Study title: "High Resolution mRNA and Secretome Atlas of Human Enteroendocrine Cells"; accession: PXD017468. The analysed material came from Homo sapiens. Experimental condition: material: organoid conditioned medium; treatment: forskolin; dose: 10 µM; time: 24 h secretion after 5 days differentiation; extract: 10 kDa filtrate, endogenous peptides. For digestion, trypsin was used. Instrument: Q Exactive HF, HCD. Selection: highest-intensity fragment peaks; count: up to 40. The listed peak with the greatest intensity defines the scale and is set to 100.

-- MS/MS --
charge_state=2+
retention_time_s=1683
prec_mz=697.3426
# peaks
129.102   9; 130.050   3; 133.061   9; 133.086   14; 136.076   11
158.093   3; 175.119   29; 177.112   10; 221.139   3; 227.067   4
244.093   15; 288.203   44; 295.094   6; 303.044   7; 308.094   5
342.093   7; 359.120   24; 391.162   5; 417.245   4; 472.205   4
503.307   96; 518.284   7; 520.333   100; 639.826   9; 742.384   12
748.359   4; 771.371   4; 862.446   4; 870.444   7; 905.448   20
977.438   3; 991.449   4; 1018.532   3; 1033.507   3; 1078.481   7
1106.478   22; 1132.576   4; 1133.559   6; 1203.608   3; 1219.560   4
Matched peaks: {"y1+": 175.119, "y2+": 288.203, "y3+": 417.245, "y8++": 518.284, "y10++": 639.826, "b2+": 244.093, "b3+": 359.120, "b4+": 472.205, "b8+": 977.438, "b9+": 1106.478, "b10+": 1219.560, "y1-NH3+": 158.093, "y6-NH3+": 742.384, "y7-NH3+": 905.448, "y8-NH3+": 1018.532, "y9-H2O+": 1132.576, "y9-NH3+": 1133.559, "b2-NH3+": 227.067, "b3-NH3+": 342.093, "a9+": 1078.481, "Y immonium": 136.076}
Likeliest peptide: DQDIYGREELR
How sure: confident
Mods: none | Theoretical neutral mass: 1392.6634 Da | Protein: Serpin H1 (SERPINH1, P50454) | Taxon: Homo sapiens | Observed mass: 1392.671 Da | Peptide ends: one end was not made by the enzyme | Order not fixed by the main ion series: Y5-E8